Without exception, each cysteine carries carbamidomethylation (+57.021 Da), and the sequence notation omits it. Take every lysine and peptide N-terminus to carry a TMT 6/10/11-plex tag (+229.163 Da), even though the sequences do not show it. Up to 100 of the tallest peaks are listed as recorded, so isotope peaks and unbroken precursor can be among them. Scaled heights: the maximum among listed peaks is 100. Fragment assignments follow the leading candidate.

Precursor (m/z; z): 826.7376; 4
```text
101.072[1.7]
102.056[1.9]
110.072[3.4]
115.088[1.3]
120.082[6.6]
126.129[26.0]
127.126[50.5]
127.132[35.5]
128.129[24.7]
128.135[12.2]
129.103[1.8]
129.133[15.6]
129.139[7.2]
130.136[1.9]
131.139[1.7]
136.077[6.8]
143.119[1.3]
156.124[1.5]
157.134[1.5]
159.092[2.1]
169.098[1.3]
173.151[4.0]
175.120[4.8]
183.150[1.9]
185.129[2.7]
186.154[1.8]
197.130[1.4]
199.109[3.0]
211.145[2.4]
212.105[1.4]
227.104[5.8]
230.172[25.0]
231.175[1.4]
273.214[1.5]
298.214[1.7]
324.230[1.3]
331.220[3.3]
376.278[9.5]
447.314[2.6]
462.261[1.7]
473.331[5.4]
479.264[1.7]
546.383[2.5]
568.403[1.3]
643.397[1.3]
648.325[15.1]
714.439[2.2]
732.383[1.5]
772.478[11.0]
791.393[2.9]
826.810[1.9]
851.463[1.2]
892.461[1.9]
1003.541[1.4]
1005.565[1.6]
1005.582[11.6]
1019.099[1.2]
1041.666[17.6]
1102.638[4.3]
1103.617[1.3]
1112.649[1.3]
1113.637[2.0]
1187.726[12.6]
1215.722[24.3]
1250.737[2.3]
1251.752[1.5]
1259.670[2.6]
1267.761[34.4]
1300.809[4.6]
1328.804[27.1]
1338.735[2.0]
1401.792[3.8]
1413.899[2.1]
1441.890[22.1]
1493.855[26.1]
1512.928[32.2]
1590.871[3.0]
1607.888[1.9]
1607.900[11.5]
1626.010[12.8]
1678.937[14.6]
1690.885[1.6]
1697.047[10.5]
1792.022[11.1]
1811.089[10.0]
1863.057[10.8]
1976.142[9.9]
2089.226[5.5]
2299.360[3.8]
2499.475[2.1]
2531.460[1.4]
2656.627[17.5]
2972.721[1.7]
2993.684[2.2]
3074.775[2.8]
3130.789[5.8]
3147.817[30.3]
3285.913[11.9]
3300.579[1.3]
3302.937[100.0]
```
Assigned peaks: 376.28 y(1), 447.31 y(2), 546.38 y(3), 772.48 y(5), 1041.67 y(7), 1267.76 y(9), 1493.86 y(11), 1607.90 y(12), 1678.94 y(13), 1792.02 y(14), 1863.06 y(15), 1976.14 y(16), 2089.23 y(17), 2299.36 y(19), 2656.63 y(20), 331.22 b(1), 462.26 b(2), 648.33 b(4), 1005.58 b(5), 1102.64 b(6), 1215.72 b(7), 1328.80 b(8), 1441.89 b(9), 1512.93 b(10), 1626.01 b(11), 1697.05 b(12), 1811.09 b(13), 1019.10 b(15)²⁺, 1250.74 y(9)-NH3, 1590.87 y(12)-NH3, 1187.73 a(7), 1300.81 a(8), 1413.90 a(9), 157.13 int(LA-CO), 183.15 int(PI-CO), 185.13 int(LA), 199.11 int(PE-CO), 211.15 int(PI), 212.11 int(NP), 227.10 int(PE), 298.21 int(ILA), 324.23 int(PII), 568.40 int(KPI), 102.06 E immonium, 230.17 whole tag, 126.13 reporter, 127.13 reporter, 127.13 reporter, 128.13 reporter, 128.14 reporter, 129.13 reporter, 129.14 reporter, 130.14 reporter, 131.14 reporter, 231.18 whole tag M+1
Proposed sequence: TMADKPIILALANPEPEIRPEVAK (confidence 99%)
Modified residues: only the fixed ones
Precursor mass error: -1.0 ppm
Share of listed intensity explained: 72%
Bond coverage: 18 of 23
Species: Cupriavidus necator
Observed mass: 3302.921 Da
Order not fixed by the main ion series: A3-D4, P14-E15, P16-E17, I18-R19, P20-E21

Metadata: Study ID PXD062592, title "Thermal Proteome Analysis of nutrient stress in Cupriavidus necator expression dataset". Organism(s): Cupriavidus necator H16. Recorded for this sample: strain: H16; material: cells. Cleavage enzyme: trypsin. Recorded on Q Exactive. Multiply charged fragments may be listed at their singly charged m/z, since the data were charge-deconvoluted.